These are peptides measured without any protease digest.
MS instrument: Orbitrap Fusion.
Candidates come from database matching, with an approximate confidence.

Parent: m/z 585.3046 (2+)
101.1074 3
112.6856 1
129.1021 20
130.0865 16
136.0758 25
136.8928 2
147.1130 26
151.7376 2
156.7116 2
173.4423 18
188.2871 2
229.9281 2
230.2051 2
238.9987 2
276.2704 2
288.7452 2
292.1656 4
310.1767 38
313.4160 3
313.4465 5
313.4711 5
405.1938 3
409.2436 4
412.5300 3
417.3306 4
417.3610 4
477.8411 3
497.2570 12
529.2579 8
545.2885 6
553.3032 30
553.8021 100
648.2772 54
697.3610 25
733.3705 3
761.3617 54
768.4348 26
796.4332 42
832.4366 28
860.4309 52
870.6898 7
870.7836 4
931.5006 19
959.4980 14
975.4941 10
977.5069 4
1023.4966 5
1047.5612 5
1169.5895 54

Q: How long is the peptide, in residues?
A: Residue count: 9.

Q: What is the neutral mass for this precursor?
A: Result 1168.595 Da; calc: (m/z − 1.00728) × 2.

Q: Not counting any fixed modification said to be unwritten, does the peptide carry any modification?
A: Yes, this peptide has oxidation on M3.

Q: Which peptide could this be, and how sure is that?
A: RTM[Oxidation]QDIVYK (0.99)

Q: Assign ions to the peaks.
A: 101.11: imm(K), 129.10: y1-H2O, 130.09: y1-NH3, 136.08: imm(Y), 147.11: y1, 292.17: y2-H2O, 310.18: y2, 405.19: b3, 409.24: y3, 553.30: prec-CH4SO++, 648.28: b5, 697.36: b6-CH4SO, 733.37: a6, 761.36: b6, 796.43: b7-CH4SO, 832.44: a7, 860.43: b7, 959.50: b8-CH4SO, 1023.50: b8

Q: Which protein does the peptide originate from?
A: Polycomb group RING finger protein 3 (PCGF3, Q3KNV8), residues 72 to 80.